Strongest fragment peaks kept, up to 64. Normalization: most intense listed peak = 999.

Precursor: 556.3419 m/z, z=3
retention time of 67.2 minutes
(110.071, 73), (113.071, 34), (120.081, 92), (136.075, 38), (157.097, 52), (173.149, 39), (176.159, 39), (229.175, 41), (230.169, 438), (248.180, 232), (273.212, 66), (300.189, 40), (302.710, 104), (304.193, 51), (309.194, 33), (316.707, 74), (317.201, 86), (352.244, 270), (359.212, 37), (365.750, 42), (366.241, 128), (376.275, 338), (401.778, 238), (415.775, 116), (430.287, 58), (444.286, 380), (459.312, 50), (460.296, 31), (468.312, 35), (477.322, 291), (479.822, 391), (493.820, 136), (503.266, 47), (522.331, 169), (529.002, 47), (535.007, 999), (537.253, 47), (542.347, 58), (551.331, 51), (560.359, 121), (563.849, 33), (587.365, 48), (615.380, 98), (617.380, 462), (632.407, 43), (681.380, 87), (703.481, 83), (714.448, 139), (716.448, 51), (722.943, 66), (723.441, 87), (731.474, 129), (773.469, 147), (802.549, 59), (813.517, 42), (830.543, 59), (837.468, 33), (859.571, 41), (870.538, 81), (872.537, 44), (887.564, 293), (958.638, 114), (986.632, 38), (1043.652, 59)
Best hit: (tmt)-RVFVVGVGM(ox)TK(tmt) (confidence 99%)
Modifications: a TMT 6/10/11-plex tag on the N-terminus, oxidation on M9 and a TMT 6/10/11-plex tag on K11 | Elemental formula: C70[13C]8H133N17[15N]2O18S | Monoisotopic mass: 1666.0006 Da | Precursor error: +2.0 ppm | Intensity explained: 69% | Protein: Sterol carrier protein 2 (SCP2, P22307) | Protein's organism: Homo sapiens | Measured neutral mass: 1666.004 Da | Order not shown by the fragments: R1-F3
Peak assignments: Imm-F 120.081 | whole tag 230.169 | b3^2+ 316.707 | b4^2+ 366.241 | y1 376.275 | b5^2+ 415.775 | b6^2+ 444.286 | y2-18 459.312 | y2-17 460.296 | b2-17 468.312 | y2 477.322 | b7^2+ 493.820 | b8^2+ 522.331 | precursor-64^3+ 535.007 | y3-64 560.359 | b3-17 615.380 | y4-64 617.380 | b3 632.407 | y4 681.380 | a4 703.481 | b4-17 714.448 | y5-64 716.448 | b4 731.474 | y6-64 773.469 | a5 802.549 | b5-17 813.517 | b5 830.543 | y6 837.468 | a6 859.571 | b6-17 870.538 | y7-64 872.537 | b6 887.564 | a7 958.638 | b7 986.632 | b8 1043.652

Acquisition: Biological source: Homo sapiens. Digestion protease: trypsin. The fragmentation method was HCD, and the measurements were made on Orbitrap Exploris 480.